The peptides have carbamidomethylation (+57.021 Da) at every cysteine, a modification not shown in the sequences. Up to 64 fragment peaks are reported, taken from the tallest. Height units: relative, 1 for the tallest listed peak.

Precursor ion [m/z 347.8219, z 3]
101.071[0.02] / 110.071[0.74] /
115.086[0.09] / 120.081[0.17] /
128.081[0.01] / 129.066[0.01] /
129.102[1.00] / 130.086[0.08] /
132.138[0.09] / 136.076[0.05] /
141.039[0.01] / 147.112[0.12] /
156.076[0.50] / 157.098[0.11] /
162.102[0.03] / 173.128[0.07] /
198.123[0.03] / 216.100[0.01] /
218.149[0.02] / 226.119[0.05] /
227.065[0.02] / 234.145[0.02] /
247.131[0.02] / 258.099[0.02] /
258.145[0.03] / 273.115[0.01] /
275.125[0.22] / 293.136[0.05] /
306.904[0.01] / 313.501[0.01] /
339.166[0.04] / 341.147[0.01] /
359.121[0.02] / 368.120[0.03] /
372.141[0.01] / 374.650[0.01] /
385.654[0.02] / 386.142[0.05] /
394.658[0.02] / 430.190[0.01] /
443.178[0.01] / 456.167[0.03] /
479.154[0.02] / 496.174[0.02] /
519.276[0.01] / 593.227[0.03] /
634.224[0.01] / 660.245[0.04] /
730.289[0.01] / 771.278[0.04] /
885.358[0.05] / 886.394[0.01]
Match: GVPQDDHHH (0.99)
Mass error: +1.4 ppm | Intensity explained: 74% | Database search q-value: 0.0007 | Order not shown by the fragments: G1-V2
Explained peaks: 101.071 Imm-Q; 110.071 Imm-H; 129.102 a2; 156.076 y1; 157.098 b2; 198.123 int PQ-CO; 226.119 int PQ; 273.115 y4++; 275.125 y2-H2O; 293.136 y2; 341.147 int PQD; 359.121 int QDD; 368.120 int DDH; 385.654 y6-H2O++; 386.142 y6-NH3++; 394.658 y6++; 430.190 y3; 443.178 y7++; 593.227 int PQDDH; 660.245 y5; 730.289 int PQDDHH; 771.278 y6-NH3; 885.358 y7; 886.394 b8

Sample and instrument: The sample analysed here came from Saccharomycopsis capsularis. Recorded for this sample: strain: CBS 5064; material: cells; treatment: sporulation conditions; medium: YM agar; time: 24 days at 25 °C. Enzyme: trypsin. The instrument was Q Exactive. Multiply charged fragments may be listed at their singly charged m/z, since the data were charge-deconvoluted.